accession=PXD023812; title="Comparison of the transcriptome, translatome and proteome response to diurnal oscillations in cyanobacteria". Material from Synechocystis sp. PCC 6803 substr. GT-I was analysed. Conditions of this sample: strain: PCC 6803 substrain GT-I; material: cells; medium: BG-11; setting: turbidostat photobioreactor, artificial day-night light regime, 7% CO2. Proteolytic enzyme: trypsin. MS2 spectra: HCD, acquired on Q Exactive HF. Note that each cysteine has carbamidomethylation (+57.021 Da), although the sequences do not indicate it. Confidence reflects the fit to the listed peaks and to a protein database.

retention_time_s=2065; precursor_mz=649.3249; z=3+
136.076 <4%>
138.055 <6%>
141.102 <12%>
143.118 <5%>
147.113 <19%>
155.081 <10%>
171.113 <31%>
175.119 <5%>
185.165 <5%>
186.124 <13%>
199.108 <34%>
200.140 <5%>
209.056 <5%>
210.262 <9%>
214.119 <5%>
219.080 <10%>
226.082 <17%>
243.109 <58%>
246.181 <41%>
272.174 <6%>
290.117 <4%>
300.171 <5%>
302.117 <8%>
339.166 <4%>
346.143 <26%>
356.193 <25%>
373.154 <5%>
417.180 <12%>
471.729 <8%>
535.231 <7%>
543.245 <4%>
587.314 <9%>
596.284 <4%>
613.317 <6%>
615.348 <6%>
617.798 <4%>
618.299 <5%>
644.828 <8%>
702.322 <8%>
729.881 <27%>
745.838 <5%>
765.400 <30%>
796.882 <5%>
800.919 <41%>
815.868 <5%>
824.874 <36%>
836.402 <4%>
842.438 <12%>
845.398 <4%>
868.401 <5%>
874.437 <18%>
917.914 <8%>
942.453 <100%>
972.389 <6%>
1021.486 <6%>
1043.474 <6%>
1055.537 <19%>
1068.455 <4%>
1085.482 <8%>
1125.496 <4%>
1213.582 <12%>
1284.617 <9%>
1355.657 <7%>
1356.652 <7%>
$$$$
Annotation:
* 147.113 = y1
* 171.113 = a2
* 199.108 = b2
* 246.181 = y2
* 290.117 = int AM[Oxidation]A
* 346.143 = b3
* 417.180 = b4
* 587.314 = y11++
* 644.828 = y12++
* 729.881 = y14++
* 765.400 = y15++
* 800.919 = y16++
* 842.438 = y17-CH4SO++
* 874.437 = y17++
Interpretation: [Delta:H(2)C(2)]-TAM[Oxidation]AAGIDAINRTEGADVK
Probability correct: 80%